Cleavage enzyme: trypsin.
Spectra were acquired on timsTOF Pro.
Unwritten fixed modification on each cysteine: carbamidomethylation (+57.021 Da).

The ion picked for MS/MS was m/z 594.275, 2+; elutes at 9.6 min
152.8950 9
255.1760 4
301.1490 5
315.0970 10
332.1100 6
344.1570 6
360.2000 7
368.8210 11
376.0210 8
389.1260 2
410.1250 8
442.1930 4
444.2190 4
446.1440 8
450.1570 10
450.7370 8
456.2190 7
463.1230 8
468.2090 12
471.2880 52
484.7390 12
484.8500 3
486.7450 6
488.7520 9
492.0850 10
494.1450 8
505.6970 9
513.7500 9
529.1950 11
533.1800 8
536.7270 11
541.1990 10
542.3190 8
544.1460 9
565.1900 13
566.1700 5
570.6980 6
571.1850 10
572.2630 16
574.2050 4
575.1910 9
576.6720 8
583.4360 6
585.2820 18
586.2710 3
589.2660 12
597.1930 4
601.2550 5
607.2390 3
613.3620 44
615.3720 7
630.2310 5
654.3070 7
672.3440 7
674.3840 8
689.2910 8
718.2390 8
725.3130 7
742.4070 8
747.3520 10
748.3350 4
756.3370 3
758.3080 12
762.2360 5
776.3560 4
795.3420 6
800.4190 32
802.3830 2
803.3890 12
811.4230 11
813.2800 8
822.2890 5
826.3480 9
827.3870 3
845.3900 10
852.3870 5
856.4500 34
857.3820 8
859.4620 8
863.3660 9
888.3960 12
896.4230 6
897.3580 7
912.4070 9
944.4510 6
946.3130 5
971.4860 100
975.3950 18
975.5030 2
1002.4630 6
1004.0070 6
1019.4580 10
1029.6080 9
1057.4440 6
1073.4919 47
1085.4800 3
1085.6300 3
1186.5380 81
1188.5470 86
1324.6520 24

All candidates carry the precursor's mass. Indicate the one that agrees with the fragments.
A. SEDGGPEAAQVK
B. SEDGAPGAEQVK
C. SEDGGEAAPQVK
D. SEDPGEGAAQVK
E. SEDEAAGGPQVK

Answer: C
Tally of matched b and y ions: 6 for A, 4 for B, 10 for C, 3 for D and 4 for E.

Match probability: 0.99
Fragment matches: 332.1100 b(3)+ | 389.1260 b(4)+ | 446.1440 b(5)+ | 471.2880 y(4)+ | 542.3190 y(5)+ | 575.1910 b(6)+ | 585.2820 prec-H2O++ | 613.3620 y(6)+ | 742.4070 y(7)+ | 856.4500 y(9)+ | 971.4860 y(10)+